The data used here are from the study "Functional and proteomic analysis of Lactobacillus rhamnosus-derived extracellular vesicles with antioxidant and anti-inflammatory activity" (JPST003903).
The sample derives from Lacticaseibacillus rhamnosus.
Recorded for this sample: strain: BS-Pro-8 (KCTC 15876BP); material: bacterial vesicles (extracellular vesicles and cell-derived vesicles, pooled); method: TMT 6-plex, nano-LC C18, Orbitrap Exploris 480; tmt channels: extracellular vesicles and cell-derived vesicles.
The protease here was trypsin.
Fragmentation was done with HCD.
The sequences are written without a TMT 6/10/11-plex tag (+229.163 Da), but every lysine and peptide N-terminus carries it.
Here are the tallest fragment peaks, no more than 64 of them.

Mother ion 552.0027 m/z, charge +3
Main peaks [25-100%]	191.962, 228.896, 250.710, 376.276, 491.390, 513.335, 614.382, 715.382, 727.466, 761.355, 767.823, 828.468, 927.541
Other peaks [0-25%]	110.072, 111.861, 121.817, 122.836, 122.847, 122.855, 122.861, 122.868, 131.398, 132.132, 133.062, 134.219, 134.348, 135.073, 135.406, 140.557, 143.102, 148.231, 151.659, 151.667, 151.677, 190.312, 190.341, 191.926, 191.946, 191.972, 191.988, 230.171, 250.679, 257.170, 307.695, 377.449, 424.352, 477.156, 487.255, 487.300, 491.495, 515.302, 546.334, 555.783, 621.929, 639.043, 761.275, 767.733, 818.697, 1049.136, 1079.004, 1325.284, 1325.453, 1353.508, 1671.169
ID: IGDAEIVLTHK, confident, 99%
Mods: only the fixed ones
Calculated monoisotopic mass: 1652.9867 Da
Precursor error: -0.3 ppm
Intensity explained: 34%
Cleavages seen: 7 of 10
Observed mass: 1652.986 Da
Order not shown by the fragments: I1-D3, A4-E5
Marked peaks: 110.072 is Imm-H; 230.171 is intact tag; 257.170 is y2++; 307.695 is y3++; 376.276 is y1; 513.335 is y2; 515.302 is b3; 614.382 is y3; 715.382 is b5; 727.466 is y4; 828.468 is b6; 927.541 is b7